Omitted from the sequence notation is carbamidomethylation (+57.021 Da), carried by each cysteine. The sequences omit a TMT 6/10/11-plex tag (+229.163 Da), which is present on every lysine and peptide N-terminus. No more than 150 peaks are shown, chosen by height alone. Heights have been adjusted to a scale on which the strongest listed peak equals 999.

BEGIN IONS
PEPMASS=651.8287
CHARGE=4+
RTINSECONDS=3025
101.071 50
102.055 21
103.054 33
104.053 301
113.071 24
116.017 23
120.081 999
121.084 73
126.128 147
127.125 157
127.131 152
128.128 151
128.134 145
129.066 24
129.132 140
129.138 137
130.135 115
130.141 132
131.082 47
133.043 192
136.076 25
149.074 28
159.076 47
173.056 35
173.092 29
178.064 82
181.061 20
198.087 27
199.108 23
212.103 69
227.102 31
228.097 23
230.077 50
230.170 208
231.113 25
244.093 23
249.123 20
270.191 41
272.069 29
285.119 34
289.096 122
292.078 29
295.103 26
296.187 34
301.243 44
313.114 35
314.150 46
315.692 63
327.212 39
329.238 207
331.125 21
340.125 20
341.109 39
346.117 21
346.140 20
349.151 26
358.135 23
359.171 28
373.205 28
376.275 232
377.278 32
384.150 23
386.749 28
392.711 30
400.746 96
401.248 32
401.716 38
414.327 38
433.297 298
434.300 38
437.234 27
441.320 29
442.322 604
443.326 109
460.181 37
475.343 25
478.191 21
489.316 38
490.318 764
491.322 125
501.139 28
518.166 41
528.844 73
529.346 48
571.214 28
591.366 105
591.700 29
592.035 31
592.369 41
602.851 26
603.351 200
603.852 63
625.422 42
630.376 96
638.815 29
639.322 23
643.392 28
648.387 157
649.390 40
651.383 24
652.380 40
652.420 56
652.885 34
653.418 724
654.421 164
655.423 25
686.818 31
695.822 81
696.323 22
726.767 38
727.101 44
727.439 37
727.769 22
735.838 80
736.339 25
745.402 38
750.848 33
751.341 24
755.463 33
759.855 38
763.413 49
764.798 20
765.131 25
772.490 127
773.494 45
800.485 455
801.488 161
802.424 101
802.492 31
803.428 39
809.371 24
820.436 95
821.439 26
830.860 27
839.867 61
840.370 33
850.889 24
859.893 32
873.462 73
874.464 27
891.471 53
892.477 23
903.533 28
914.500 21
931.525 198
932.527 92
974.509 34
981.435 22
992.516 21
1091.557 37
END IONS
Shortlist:
- VIPNFM[+15.9949]CQGGDFTAGN[+0.9840]GTGGK at M+1: high, 90%
PTMs: oxidation on M6 and deamidation on N16 | Formula: C106[13C]8H177N27[15N]2O36S2 | Cleavages seen: 12 of 20 | Protein match: Peptidyl-prolyl cis-trans isomerase (F5ANJ0) | Measured neutral mass: 2603.286 Da (M+1 peak) | Residues the ladder does not order: P3-F5, M6-F12
Fragment ions: 376.275 y1; 433.297 y2; 490.318 y3; 591.366 y4; 296.187 y4++; 648.387 y5; 763.413 y6; 820.436 y7; 891.471 y8; 992.516 y9; 329.238 b1; 442.322 b2; 800.485 b5; 630.376 y5-H2O; 315.692 y5-H2O++; 745.402 y6-H2O; 373.205 y6-H2O++; 802.424 y7-H2O; 401.716 y7-H2O++; 873.462 y8-H2O; 437.234 y8-H2O++; 974.509 y9-H2O; 301.243 a1; 414.327 a2; 772.490 a5; 129.066 internal AG; 131.082 internal GT-CO; 159.076 internal GT; 173.056 internal GD; 173.092 internal TA; 212.103 internal PN; 230.077 internal GGD; 231.113 internal FT-H2O; 244.093 internal AGN[+0.9840]; 249.123 internal FT; 289.096 internal CQ; 331.125 internal GN[+0.9840]GT; 346.117 internal CQG; 358.135 internal QGGD; 359.171 internal PNF; 101.071 immonium Q; 104.053 immonium M; 120.081 immonium F; 133.043 immonium C(cam); 230.170 cleaved tag; 126.128 tag reporter; 127.125 tag reporter; 127.131 tag reporter; 128.128 tag reporter; 128.134 tag reporter; 129.132 tag reporter; 129.138 tag reporter; 130.135 tag reporter; 130.141 tag reporter; 121.084 immonium F iso1; 377.278 y1 iso1; 434.300 y2 iso1; 443.326 b2 iso1; 491.322 y3 iso1; 592.369 y4 iso1; 649.390 y5 iso1; 773.494 a5 iso1; 801.488 b5 iso1; 802.492 b5 iso2; 803.428 y7-H2O iso1; 821.439 y7 iso1; 874.464 y8-H2O iso1; 892.477 y8 iso1

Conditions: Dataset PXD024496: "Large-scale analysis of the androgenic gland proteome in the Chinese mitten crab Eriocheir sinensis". The biological material was derived from Eriocheir sinensis. Protein digestion was performed with trypsin. Fragmentation by HCD; spectra measured on Q Exactive HF.